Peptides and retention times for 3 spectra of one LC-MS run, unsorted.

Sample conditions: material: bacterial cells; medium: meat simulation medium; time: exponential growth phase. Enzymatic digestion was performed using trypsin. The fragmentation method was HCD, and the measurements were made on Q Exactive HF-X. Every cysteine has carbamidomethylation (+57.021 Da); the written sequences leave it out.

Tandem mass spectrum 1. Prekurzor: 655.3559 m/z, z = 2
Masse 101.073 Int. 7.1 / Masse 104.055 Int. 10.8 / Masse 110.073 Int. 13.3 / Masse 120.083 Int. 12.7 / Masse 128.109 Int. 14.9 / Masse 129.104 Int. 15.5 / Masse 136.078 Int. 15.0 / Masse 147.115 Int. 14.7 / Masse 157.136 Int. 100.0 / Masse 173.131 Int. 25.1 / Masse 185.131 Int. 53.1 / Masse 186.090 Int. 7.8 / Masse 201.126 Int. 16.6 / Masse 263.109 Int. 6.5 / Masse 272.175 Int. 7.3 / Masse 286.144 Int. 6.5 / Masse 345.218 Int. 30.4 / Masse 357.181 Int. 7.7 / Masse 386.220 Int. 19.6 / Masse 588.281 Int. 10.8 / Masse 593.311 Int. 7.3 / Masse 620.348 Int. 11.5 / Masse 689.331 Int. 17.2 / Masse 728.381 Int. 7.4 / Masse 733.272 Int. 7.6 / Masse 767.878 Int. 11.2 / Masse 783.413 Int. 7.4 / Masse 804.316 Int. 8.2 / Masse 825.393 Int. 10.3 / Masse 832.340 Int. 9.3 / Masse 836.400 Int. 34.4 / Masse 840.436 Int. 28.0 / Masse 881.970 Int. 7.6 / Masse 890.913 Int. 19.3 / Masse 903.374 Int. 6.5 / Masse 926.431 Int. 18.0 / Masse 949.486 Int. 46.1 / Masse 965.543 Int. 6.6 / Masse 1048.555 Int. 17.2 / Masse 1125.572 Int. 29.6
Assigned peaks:
147.115 y1 +K
345.218 y3 +PT
620.348 y5 +FQ
783.413 y6 +Y
840.436 y7 +G
1125.572 y10 +N[Deamidated]GL
185.131 b2 +AL
357.181 b4 +N[Deamidated]G
129.104 y1-H2O
157.136 a2
286.144 internal-LN[Deamidated]G
101.073 imm Q
120.083 imm F
136.078 imm Y
Plausible peptides:
1) ALN[Deamidated]GLGYFQPTK (98%)
RT (min): 49.7

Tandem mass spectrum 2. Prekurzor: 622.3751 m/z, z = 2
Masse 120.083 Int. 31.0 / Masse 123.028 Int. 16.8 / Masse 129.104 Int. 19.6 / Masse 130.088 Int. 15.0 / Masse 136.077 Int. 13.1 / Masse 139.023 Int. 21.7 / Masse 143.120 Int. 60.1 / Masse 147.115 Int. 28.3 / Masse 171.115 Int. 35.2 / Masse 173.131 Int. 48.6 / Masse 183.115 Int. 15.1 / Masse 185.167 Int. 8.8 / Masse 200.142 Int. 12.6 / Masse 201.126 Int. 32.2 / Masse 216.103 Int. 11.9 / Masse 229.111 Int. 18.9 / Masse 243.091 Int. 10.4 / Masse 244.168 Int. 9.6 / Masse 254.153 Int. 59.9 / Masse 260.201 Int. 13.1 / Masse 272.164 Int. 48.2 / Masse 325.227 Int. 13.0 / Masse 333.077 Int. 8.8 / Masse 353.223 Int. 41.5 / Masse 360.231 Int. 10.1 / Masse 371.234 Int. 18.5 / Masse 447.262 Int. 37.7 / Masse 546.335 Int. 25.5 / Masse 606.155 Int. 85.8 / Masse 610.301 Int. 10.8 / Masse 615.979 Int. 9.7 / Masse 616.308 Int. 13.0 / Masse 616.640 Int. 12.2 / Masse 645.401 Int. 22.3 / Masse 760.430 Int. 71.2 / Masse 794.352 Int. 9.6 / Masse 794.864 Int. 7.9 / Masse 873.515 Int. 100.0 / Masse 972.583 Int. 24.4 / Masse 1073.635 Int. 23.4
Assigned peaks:
147.115 y1 +K
360.231 y3 +NV
447.262 y4 +S
546.335 y5 +V
645.401 y6 +V
760.430 y7 +D
873.515 y8 +L
972.583 y9 +V
1073.635 y10 +T
171.115 b2 +GI
272.164 b3 +T
371.234 b4 +V
129.104 y1-H2O
130.088 y1-NH3
254.153 b3-H2O
353.223 b4-H2O
143.120 a2
244.168 a3
173.131 internal-TV-CO
183.115 internal-TV-H2O
201.126 internal-TV
Plausible peptides:
1) GITVLDVVSNVK (99%)
RT (min): 56.3

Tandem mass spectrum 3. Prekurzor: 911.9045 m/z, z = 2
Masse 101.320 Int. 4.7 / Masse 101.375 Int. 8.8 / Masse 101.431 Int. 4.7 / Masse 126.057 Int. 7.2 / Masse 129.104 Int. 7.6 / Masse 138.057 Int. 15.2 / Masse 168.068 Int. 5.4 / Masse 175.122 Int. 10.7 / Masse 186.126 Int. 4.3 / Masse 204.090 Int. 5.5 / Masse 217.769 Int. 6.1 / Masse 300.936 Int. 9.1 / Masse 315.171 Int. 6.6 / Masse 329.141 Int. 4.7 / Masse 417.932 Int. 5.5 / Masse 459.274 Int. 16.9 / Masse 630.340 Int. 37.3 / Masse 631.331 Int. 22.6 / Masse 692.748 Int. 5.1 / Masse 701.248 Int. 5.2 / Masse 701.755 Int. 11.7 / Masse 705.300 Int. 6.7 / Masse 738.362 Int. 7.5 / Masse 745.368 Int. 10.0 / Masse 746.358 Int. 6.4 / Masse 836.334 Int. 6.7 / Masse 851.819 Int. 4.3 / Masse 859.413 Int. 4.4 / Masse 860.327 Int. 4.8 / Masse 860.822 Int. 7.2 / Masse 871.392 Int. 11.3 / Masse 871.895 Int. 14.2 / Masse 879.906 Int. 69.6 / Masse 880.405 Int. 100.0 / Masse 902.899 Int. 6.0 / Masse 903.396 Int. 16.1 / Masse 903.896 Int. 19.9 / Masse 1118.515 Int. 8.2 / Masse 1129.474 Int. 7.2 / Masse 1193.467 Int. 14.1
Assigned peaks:
175.122 y1 +R
459.274 y4 +GQV
630.340 y6 +GN
745.368 y7 +N[Deamidated]
859.413 y8 +N
1118.515 y10 +MQ
186.126 b2 +KG
315.171 b3 +E
705.300 b6 +M[Oxidation]QD
836.334 b7 +M
1193.467 b10 +QNN[Deamidated]
1129.474 b10-CH4SO
879.906 precursor-CH4SO²⁺
902.899 precursor-H2O²⁺
903.396 precursor-NH3²⁺
880.405 precursor-CH4SO²⁺ 13C
903.896 precursor-NH3²⁺ 13C
Plausible peptides:
1) KGEM[Oxidation]QDMQNN[Deamidated]GNGQVR (95%)
RT (min): 22.2